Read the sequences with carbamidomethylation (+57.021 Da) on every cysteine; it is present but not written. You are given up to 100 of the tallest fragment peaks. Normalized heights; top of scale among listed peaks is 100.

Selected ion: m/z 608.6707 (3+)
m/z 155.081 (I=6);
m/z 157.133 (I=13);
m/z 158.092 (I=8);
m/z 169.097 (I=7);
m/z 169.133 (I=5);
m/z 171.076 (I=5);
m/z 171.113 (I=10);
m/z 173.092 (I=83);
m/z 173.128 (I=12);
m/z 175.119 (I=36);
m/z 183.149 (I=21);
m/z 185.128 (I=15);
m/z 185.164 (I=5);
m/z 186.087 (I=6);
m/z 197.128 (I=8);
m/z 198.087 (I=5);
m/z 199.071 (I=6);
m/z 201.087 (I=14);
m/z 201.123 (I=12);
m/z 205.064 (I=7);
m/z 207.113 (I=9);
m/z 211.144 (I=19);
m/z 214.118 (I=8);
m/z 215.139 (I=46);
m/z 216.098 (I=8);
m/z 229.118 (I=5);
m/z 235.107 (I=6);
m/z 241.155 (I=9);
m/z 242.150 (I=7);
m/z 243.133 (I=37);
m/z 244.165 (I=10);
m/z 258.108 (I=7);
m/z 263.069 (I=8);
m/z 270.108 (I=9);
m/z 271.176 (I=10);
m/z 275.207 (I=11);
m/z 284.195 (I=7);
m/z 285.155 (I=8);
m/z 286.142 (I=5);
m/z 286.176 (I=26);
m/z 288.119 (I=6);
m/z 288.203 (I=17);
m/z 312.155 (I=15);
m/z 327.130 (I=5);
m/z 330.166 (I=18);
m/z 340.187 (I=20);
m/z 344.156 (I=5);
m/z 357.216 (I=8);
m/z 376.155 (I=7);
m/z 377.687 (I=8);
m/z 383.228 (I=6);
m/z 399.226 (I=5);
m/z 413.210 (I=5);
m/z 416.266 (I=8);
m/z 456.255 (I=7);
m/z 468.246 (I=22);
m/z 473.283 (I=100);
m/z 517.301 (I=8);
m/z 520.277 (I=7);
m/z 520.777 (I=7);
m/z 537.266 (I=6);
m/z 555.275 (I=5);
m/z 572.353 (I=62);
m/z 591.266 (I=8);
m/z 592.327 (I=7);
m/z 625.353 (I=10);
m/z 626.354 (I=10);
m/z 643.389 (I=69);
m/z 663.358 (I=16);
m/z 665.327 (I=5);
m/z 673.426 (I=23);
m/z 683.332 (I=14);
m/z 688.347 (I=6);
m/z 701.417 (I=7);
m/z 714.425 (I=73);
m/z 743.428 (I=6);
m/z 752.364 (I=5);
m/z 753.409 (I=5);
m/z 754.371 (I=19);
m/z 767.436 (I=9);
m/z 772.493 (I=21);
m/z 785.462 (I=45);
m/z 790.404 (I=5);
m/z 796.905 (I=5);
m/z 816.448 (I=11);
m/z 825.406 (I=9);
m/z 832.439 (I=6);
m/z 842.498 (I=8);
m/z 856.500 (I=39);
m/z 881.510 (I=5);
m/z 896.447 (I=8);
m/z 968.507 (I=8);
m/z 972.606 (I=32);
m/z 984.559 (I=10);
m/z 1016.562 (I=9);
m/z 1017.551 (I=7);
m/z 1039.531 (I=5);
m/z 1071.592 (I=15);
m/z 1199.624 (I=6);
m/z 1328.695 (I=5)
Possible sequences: {"TALPLEQSQAAAAVGQIR": "confident, 99%"}
Monoisotopic mass: 1822.9901 Da
Error: +0.1 ppm
Matched intensity: 64%
Bonds covered: 16 of 17
Protein: Glutamate 5-kinase (proB, Q5LRY5)
Species: Ruegeria pomeroyi
Residues the ladder does not order: T1-A2
Assigned peaks: 175.119 [y1]; 288.203 [y2]; 416.266 [y3]; 473.283 [y4]; 572.353 [y5]; 643.389 [y6]; 714.425 [y7]; 785.462 [y8]; 856.500 [y9]; 984.559 [y10]; 1071.592 [y11]; 1328.695 [y13]; 173.092 [b2]; 286.176 [b3]; 383.228 [b4]; 625.353 [b6]; 753.409 [b7]; 968.507 [b9]; 158.092 [y1-NH3]; 271.176 [y2-NH3]; 456.255 [y4-NH3]; 155.081 [b2-H2O]; 157.133 [internal AL-CO]; 171.113 [internal AV]; 183.149 [internal LP-CO]; 185.128 [internal AL]; 186.087 [internal GQ]; 198.087 [internal QS-H2O]; 211.144 [internal LP]; 214.118 [internal AAA]; 215.139 [internal LE-CO]; 216.098 [internal QS]; 242.150 [internal QI]; 243.133 [internal LE]; 258.108 [internal EQ]; 285.155 [internal VGQ]; 340.187 [internal PLE]; 344.156 [internal QSQ]; 468.246 [internal PLEQ]; 555.275 [internal PLEQS]; 683.332 [internal PLEQSQ]

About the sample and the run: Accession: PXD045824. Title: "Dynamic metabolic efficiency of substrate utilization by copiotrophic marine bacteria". The study covers Alteromonas macleodii and Ruegeria pomeroyi DSS-3. Sample details: strain: DSS-3; material: cells; medium: acetate. The proteins were cleaved with trypsin. For these measurements the instrument was Orbitrap Fusion.